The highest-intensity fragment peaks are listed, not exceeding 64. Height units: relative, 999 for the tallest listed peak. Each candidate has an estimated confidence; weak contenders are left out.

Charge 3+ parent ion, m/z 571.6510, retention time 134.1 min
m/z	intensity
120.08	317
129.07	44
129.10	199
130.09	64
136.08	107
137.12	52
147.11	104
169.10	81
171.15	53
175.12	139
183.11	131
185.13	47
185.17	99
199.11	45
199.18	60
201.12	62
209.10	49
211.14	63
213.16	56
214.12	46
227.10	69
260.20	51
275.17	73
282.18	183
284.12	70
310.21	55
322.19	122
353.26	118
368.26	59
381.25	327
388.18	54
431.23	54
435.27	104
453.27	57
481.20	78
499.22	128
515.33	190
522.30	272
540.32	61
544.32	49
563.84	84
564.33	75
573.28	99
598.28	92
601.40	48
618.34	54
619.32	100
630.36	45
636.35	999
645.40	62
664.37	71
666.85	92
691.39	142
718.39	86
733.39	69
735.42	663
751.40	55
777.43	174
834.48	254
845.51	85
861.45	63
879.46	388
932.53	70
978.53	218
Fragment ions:
y1 +R 175.12
y2 +F 322.19
y3 +L 435.27
y4 +S 522.30
y5 +N 636.35
y6 +V 735.42
y7 +V 834.48
y12(2+) 666.85
b2 +AP 169.10
b3 +L 282.18
b4 +V 381.25
b7 +PQ[+0.9840]G 664.37
b8 +S 751.40
b9 +Q 879.46
b10 +V 978.53
y5-H2O 618.34
y5-NH3 619.32
y6-NH3 718.39
b8-H2O 733.39
b9-H2O 861.45
a4 353.26
SL-H2O internal 183.11
LV-CO internal 185.17
PQ[+0.9840]-CO internal 199.11
SL internal 201.12
PL internal 211.14
LV internal 213.16
VN internal 214.12
PQ[+0.9840] internal 227.10
PQ[+0.9840]G internal 284.12
PLV internal 310.21
PQ[+0.9840]GSQ internal 499.22
PQ[+0.9840]GSQV internal 598.28
immonium F 120.08
First choice: APLVPQ[+0.9840]GSQVVNSLFR (90%)
Modified residues: deamidation on Q6; Theoretical neutral mass: 1711.9257 Da; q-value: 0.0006; Protein match: Inositol-3-phosphate synthase (Inos, O97477); Location: 472-487; Residues the ladder does not order: A1-P2, P5-G7

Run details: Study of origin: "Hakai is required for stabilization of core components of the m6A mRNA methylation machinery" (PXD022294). Species: Drosophila melanogaster. Conditions of this sample: strain: S2R+; material: cells; silac mix: Hakai knockdown (heavy) vs lacZ control knockdown (light), forward. Protease for the digest: trypsin. Instrument: Q Exactive Plus; fragmentation: HCD.